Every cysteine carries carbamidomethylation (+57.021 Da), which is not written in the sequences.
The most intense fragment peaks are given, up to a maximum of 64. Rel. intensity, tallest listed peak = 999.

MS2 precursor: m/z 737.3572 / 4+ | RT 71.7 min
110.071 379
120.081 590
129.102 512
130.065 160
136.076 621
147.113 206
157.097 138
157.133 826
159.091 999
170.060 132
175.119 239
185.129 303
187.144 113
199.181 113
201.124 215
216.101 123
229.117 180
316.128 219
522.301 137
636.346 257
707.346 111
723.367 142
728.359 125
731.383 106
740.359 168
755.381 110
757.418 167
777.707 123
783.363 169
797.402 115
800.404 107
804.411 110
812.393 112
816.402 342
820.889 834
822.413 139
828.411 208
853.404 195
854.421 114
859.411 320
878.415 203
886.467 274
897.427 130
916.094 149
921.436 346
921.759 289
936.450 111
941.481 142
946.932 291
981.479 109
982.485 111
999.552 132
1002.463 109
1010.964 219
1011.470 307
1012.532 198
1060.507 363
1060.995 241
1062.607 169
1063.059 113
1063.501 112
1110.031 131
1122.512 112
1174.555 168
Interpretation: ALWEVEVVQHDPCRGGAGYWNSLFR 0.99
Modifications: only the fixed ones | Molecular formula: C133H192N38O37S | Monoisotopic mass: 2945.4031 Da | Error: -1.2 ppm | Explained intensity: 65% | Backbone bonds with an ion: 15 of 24 | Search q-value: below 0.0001 | Observed mass: 2945.400 Da
Annotation: 110.071 imm(H), 120.081 imm(F), 136.076 imm(Y), 157.133 a2, 159.091 imm(W), 175.119 y1, 185.129 b2, 201.124 internal SL, 229.117 internal EV, 316.128 internal WE, 522.301 y4, 636.346 y5, 707.346 y18^3, 728.359 b6, 740.359 y19^3, 783.363 y20^3, 804.411 y6-H2O, 812.393 y14-NH3^2, 816.402 y21^3, 820.889 y14^2, 822.413 y6, 859.411 y22^3, 878.415 y15^2, 921.436 y23^3, 946.932 y16^2, 981.479 b18^2, 1002.463 y17-NH3^2, 1010.964 y17^2, 1011.470 y17^2 isotope, 1060.507 y18^2, 1110.031 y19^2, 1174.555 y20^2

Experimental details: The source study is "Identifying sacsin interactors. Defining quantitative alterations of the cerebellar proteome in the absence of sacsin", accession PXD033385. The study covers Homo sapiens and Mus musculus. Experimental condition: strain: C57BL/6; material: cerebellum; genotype: wild type; extract: whole tissue lysate (8 M urea); method: Orbitrap Exploris 480. Cleavage enzyme: trypsin. Fragment ions were generated by HCD.